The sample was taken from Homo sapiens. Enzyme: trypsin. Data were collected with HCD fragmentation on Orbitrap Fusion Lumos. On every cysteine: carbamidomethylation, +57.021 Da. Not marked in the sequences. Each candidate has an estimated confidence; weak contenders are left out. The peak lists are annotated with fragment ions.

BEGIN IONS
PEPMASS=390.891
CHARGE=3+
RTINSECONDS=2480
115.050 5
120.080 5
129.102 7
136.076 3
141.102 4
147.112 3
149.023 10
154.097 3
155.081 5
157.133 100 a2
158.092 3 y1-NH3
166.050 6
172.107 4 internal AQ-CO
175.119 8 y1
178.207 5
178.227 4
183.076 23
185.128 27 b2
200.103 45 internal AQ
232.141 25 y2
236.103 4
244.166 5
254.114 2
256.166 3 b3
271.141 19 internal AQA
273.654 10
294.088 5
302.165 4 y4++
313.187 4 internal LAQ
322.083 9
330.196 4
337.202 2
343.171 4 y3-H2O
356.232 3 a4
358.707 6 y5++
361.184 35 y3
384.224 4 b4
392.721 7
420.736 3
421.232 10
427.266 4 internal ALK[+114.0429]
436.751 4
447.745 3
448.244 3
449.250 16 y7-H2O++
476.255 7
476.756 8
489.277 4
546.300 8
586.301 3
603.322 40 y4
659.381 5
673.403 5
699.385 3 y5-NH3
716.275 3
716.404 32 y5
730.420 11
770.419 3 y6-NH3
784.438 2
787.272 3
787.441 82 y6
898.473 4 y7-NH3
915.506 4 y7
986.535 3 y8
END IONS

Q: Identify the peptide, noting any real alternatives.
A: ALAQALK[+114.0429]EGR
Probability: 99%

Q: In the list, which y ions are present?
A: y1, y2, y3, y4, y5, y6, y7 and y8.

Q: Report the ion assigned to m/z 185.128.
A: The peak at m/z 185.128 is assigned to b2, which represents the first 2 residues (AL), charge 1+.